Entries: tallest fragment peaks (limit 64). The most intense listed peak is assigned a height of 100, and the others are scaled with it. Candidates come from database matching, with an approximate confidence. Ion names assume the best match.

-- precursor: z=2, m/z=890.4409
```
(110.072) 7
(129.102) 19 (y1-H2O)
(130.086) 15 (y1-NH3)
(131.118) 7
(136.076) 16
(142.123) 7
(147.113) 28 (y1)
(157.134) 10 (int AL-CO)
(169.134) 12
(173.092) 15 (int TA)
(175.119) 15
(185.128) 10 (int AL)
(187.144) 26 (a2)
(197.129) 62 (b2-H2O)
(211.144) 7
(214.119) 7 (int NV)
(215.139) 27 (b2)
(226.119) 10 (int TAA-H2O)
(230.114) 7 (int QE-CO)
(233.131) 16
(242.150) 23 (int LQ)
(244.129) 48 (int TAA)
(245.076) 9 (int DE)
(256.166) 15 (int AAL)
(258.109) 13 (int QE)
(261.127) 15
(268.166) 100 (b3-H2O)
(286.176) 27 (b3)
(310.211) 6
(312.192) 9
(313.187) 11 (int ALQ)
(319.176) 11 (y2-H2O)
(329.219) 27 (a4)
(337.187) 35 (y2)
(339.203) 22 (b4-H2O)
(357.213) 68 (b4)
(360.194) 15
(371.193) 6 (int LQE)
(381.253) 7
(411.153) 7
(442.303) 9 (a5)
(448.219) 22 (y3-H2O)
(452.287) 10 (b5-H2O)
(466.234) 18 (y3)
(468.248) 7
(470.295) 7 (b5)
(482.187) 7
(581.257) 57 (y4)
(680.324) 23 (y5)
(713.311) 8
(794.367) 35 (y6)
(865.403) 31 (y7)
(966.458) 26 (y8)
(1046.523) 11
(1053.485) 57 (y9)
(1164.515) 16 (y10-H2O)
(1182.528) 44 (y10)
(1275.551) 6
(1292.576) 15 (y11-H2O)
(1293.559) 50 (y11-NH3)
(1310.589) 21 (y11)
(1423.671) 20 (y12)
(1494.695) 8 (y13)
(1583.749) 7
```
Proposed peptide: LTAALQESTANVDEW(+3.99)K
Match confidence: 90%
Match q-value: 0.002
Order taken from the database: L1-T2

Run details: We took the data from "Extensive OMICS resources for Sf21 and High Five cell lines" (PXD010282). The study covers Spodoptera frugiperda and Trichoplusia ni. Sample conditions: strain: Sf21; material: cells; extract: tryptic peptides, high pH reversed-phase prefractionated; method: MaxQuant Andromeda peak list, HCD FTMS. The protease here was trypsin. These are deconvoluted peaks, so an ion of higher charge, the precursor included, can appear at its 1+ m/z.